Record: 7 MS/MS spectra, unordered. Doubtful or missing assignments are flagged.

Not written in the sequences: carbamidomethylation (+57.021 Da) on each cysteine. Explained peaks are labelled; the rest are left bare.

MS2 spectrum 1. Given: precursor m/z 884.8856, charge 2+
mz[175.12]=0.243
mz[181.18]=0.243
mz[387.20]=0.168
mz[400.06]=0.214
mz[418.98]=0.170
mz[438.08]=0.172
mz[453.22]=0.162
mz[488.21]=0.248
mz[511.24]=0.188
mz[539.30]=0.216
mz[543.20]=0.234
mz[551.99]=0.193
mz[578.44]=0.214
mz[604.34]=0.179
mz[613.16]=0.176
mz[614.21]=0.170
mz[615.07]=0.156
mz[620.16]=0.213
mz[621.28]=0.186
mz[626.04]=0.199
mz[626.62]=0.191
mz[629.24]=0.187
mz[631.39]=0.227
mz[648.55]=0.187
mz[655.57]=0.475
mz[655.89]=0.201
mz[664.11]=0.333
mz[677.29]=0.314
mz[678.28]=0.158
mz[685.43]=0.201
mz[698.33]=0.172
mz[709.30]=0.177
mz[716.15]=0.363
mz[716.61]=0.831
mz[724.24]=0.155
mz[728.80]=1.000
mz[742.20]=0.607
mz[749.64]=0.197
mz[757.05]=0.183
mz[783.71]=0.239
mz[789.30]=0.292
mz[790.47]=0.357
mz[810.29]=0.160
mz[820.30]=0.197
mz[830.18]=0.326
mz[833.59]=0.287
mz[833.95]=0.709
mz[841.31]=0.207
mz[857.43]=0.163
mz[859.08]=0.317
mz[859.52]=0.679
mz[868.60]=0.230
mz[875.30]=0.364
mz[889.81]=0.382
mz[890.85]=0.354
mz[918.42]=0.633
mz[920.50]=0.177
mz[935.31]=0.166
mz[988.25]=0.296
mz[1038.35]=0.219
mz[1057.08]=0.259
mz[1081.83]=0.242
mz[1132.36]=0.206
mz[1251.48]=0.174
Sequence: unknown

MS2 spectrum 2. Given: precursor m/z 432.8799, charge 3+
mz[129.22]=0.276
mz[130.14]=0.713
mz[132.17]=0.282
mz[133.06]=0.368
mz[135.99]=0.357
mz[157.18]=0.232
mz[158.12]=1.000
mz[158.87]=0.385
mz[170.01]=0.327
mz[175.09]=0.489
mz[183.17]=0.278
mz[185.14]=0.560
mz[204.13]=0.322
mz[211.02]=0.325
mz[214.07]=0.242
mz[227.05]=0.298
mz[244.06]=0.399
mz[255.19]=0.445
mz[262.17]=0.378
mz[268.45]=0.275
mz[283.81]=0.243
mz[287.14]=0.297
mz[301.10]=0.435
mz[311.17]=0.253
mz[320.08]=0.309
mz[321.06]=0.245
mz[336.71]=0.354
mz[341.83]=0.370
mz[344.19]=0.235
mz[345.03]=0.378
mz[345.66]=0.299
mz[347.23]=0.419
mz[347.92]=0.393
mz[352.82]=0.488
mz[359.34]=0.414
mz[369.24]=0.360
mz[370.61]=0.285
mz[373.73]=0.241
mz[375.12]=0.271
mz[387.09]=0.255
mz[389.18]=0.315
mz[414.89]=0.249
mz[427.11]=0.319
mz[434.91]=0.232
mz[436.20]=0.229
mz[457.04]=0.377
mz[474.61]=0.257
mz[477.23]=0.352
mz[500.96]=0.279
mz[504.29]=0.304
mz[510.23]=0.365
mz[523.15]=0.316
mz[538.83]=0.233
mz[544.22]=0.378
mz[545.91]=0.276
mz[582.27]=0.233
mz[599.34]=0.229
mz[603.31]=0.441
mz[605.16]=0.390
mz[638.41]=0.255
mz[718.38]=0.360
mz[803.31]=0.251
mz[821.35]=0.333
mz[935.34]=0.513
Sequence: not identified

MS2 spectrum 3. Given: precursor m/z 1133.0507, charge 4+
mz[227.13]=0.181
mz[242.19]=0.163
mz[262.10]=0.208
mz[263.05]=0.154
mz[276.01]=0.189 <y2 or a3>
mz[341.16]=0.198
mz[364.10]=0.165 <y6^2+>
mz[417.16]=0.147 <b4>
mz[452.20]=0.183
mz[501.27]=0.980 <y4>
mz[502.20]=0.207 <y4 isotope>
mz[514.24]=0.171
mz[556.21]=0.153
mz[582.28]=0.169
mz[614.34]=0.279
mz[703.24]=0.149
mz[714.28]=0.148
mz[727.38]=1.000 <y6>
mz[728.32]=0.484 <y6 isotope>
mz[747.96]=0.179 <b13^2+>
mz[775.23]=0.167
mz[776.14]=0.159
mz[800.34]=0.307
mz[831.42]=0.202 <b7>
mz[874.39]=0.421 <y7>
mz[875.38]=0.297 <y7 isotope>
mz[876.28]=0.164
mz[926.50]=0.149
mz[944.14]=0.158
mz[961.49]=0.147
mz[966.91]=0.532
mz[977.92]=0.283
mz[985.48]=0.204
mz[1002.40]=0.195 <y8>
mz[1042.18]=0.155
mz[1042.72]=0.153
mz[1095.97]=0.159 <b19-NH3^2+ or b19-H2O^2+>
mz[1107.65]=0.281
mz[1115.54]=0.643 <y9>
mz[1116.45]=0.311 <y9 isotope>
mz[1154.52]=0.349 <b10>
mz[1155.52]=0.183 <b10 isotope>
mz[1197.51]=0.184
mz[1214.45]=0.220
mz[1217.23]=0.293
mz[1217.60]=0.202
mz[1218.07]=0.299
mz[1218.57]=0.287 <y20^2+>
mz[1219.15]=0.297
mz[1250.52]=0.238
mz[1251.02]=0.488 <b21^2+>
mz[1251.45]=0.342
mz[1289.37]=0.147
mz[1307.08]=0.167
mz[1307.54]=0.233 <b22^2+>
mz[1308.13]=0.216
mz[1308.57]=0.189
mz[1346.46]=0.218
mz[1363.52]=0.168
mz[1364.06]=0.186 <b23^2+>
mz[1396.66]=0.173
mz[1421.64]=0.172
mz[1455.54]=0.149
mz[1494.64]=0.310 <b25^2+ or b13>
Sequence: ESSLEERPLIKPDPEEEDNYELLNM(ox)SIQVLQFPEPQEK
Estimated probability: 90%

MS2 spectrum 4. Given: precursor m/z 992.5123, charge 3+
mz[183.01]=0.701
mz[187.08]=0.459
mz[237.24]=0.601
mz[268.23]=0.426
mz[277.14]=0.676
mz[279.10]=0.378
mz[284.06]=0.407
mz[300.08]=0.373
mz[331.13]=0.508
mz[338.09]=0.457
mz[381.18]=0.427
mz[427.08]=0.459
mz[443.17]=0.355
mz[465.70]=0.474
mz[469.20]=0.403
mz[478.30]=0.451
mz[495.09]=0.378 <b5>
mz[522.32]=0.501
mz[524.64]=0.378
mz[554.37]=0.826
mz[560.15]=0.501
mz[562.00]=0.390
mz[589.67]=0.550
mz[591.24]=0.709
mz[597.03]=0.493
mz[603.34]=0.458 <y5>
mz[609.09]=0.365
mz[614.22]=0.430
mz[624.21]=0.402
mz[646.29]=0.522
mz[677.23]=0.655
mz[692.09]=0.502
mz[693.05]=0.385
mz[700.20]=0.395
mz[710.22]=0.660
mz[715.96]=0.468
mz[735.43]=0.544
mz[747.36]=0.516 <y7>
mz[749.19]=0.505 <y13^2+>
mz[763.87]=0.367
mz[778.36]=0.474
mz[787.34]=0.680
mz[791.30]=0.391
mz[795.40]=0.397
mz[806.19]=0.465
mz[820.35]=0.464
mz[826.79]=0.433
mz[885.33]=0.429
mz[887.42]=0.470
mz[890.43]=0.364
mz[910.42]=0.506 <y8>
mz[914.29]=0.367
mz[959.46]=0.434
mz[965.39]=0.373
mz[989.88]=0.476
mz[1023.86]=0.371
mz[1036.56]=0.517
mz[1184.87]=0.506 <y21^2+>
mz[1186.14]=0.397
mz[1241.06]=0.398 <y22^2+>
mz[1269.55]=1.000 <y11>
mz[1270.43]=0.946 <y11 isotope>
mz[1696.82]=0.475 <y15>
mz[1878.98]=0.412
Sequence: LNGLPILQPGEFVTNLTEEYSGPSLMR
Estimated probability: 70%

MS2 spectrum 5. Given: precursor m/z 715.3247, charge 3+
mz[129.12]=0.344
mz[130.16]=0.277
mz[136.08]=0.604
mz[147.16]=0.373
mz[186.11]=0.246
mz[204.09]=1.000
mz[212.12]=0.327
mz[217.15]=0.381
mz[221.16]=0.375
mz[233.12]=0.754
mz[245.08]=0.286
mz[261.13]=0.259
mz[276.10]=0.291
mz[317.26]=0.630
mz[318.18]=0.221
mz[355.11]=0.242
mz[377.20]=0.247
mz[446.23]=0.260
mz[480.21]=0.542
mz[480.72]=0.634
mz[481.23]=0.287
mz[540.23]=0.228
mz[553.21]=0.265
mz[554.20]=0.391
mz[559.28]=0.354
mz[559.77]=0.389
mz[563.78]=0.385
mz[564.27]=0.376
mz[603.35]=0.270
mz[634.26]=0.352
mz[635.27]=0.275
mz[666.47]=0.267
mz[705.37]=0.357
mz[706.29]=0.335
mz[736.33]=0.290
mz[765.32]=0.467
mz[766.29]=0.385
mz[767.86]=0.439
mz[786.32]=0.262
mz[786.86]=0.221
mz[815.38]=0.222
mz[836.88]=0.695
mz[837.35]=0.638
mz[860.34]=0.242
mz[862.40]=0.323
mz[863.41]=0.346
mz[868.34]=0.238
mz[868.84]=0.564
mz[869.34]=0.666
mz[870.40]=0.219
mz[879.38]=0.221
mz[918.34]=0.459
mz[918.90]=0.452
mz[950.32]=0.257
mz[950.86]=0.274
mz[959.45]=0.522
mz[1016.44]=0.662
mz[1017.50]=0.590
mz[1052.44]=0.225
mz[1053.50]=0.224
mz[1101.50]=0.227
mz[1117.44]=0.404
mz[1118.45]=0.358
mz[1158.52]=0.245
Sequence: no confident match

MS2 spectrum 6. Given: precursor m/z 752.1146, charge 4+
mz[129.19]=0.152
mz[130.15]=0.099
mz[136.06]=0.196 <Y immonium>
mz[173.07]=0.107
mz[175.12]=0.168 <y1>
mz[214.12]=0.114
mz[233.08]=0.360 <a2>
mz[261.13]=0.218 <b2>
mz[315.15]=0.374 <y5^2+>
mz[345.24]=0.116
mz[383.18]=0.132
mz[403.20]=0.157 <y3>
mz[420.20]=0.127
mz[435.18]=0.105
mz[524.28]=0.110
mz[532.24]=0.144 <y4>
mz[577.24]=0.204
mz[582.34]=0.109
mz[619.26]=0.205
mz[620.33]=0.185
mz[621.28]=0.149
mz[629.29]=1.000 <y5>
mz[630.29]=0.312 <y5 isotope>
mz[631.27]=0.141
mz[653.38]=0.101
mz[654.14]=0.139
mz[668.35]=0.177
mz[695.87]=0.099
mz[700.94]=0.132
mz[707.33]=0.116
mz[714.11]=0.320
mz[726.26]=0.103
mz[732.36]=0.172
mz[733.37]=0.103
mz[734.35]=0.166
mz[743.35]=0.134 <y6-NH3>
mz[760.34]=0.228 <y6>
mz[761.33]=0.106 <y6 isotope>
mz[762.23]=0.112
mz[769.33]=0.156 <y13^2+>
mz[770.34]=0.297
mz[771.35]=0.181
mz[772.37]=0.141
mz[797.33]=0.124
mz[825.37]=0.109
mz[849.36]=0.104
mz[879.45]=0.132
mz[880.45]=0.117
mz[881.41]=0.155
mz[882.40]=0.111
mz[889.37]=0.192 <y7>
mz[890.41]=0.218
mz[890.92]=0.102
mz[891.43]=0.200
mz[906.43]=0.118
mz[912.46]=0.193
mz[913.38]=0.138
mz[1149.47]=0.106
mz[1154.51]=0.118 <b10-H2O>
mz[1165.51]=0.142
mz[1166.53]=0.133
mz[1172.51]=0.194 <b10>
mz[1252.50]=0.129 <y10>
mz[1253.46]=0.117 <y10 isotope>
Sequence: FLLGNIHDFDPAKDAVAYEEMPELDR
Estimated probability: 90%

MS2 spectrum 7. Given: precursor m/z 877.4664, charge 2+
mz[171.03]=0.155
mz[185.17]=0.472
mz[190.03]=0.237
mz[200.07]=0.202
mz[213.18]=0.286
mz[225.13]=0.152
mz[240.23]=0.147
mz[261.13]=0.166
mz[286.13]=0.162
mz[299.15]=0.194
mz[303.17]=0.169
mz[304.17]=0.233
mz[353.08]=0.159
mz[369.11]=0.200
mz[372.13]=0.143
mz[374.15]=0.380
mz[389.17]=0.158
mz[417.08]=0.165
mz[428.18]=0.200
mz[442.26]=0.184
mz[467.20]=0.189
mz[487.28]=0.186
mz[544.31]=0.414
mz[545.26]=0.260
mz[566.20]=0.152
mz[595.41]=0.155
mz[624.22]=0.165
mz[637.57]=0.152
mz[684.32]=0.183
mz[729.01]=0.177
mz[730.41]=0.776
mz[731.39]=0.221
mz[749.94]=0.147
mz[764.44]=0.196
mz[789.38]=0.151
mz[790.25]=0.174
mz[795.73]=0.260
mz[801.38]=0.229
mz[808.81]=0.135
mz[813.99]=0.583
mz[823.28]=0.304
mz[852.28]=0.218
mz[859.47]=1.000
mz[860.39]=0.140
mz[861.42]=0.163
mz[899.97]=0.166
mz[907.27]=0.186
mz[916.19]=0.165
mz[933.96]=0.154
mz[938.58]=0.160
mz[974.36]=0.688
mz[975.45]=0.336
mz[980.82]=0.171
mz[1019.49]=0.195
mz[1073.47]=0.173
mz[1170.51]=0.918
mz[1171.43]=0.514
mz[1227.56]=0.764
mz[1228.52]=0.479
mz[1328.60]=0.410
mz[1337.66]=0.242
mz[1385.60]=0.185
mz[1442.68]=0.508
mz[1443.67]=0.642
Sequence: unassigned

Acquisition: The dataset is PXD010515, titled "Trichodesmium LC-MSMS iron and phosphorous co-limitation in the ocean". Species: Trichodesmium erythraeum IMS101. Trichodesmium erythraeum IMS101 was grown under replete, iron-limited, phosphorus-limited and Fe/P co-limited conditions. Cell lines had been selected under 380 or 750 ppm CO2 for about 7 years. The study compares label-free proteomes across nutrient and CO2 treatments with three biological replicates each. Digestion: trypsin. The spectra were recorded on Orbitrap Fusion. Expect fragment mass errors of up to 0.5 m/z.